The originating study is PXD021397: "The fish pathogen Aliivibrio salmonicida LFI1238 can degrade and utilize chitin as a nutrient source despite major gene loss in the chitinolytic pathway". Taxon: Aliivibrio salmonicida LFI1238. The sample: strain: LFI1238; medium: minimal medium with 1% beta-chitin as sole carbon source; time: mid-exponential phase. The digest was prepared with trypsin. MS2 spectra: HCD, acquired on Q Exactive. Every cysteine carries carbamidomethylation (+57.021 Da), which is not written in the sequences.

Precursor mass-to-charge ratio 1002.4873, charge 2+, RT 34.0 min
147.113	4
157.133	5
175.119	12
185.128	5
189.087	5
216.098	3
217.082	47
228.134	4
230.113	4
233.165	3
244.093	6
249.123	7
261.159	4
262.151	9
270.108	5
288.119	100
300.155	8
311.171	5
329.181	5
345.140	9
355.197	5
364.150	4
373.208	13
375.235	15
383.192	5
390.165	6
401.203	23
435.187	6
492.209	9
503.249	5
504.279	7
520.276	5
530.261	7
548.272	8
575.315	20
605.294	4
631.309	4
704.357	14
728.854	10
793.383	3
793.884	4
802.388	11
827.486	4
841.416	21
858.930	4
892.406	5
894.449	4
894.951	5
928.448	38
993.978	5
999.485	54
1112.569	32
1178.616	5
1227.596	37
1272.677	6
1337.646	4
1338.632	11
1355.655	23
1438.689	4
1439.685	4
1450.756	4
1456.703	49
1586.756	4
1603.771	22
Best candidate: TDALFTQDIASHEAELSR 99%
Mods: none | Formula: C85H134N24O32 | Mass error: +0.2 ppm | Matched intensity: 92% | Backbone bonds with an ion: 16 of 17 | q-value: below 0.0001 | Protein match: Polysaccharide biosynthesis protein (VSAL_I0172, B6EPC9) | Position in protein: 11-28 | Species: Aliivibrio salmonicida | Order not fixed by the main ion series: T1-D2
Peak annotations: 175.119 -> y1; 262.151 -> y2; 375.235 -> y3; 504.279 -> y4; 575.315 -> y5; 704.357 -> y6; 841.416 -> y7; 928.448 -> y8; 999.485 -> y9; 1112.569 -> y10; 1227.596 -> y11; 1355.655 -> y12; 1456.703 -> y13; 728.854 -> y13++; 1603.771 -> y14; 802.388 -> y14++; 858.930 -> y15++; 894.449 -> y16++; 217.082 -> b2; 288.119 -> b3; 401.203 -> b4; 548.272 -> b5; 892.406 -> b8; 605.294 -> y11-H2O++; 1337.646 -> y12-H2O; 1338.632 -> y12-NH3; 1438.689 -> y13-H2O; 1439.685 -> y13-NH3; 1586.756 -> y14-NH3; 793.383 -> y14-H2O++; 270.108 -> b3-H2O; 383.192 -> b4-H2O; 530.261 -> b5-H2O; 631.309 -> b6-H2O; 189.087 -> a2; 373.208 -> a4; 520.276 -> a5; 993.978 -> prec-NH3++; 157.133 -> internal AL-CO; 185.128 -> internal AL; 216.098 -> internal QD-CO; 230.113 -> internal TQ; 233.165 -> internal LF-CO; 244.093 -> internal QD; 249.123 -> internal FT; 261.159 -> internal LF; 300.155 -> internal DAL; 345.140 -> internal TQD; 492.209 -> internal FTQD; 793.884 -> y14-H2O++ 13C; 894.951 -> y16++ 13C